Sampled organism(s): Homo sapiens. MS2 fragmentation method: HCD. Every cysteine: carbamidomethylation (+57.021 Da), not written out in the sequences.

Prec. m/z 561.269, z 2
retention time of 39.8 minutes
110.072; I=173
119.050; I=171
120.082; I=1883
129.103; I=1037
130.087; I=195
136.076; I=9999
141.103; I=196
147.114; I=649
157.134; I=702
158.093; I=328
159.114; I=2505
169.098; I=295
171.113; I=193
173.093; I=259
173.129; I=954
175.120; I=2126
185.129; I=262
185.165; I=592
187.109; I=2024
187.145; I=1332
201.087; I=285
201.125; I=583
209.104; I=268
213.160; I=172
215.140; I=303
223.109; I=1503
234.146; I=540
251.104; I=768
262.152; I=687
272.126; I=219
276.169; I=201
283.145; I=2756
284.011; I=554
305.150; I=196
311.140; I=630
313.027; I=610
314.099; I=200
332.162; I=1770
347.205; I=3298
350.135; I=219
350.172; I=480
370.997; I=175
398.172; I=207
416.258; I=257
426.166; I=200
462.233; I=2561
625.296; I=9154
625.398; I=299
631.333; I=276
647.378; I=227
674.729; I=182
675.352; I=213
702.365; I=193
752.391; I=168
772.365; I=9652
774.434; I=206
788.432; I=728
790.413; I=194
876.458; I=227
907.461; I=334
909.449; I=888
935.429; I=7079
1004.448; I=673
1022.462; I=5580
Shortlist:
* VSYFYDATR, 0.99
PTMs: none
Calculated mass: 1120.5189 Da
Share of listed intensity explained: 81%
Protein match: Homer protein homolog 3 (HOMER3, Q9NSC5)
Location: 37-45
Peak annotations: Y immonium (136.076); y6 (772.365); y5 (625.296); y7 (935.429); y8 (1022.462); y3 (347.205); int. YF-CO (283.145); y4 (462.233); a2 (159.114); y1 (175.120); b2 (187.109); F immonium (120.082); b3-H2O (332.162); y4-NH3++ (223.109); int. SY (251.104); y8-H2O (1004.448); int. YF (311.140); b3 (350.172); y1-NH3 (158.093); b2-H2O (169.098); int. AT (173.093); int. YDA (350.135); int. SYF (398.172); y2 (276.169); int. FYD (426.166)